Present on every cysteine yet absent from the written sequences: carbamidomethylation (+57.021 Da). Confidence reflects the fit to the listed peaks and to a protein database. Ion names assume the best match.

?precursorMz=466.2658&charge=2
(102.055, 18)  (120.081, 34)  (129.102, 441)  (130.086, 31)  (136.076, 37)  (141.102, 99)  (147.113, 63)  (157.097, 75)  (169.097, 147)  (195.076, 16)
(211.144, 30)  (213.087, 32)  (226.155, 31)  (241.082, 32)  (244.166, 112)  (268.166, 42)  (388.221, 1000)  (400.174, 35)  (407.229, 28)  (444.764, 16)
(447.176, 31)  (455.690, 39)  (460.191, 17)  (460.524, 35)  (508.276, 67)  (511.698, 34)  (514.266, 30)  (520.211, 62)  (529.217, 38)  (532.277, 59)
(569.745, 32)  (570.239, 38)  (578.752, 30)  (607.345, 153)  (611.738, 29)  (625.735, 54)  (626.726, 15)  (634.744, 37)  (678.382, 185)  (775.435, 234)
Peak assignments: 147.11 (y1 +K), 244.17 (y2 +P), 407.23 (y3 +Y), 508.28 (y4 +T), 607.35 (y5 +V), 678.38 (y6 +A), 775.44 (y7 +P), 388.22 (y7++), 157.10 (b1 +[Carbamyl]-I), 130.09 (y1-NH3), 129.10 (a1), 226.16 (a2), 141.10 (PA-CO internal), 169.10 (PA internal), 268.17 (PAV internal), 532.28 (PAVTY internal), 136.08 (immonium Y)
Match: [Carbamyl]-IPAVTYPK
Match confidence: firm
Elemental formula: C44H70N10O12
Mass error: -0.5 ppm
Bonds covered: 7 of 7
Protein: tRNA methyltransferase 10 homolog C (TRMT10C, Q7L0Y3)
Neutral mass: 930.517 Da
Order not shown by the fragments: none

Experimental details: Taxon: Homo sapiens. The sample: material: cells; strain: 143B.TK- and its rho0 derivative (mixed); method: SILAC labelling, Q Exactive; silac mix: rho0 cells versus parental 143B.TK- cells. Proteolytic enzyme: trypsin. Tandem mass spectra were obtained by HCD.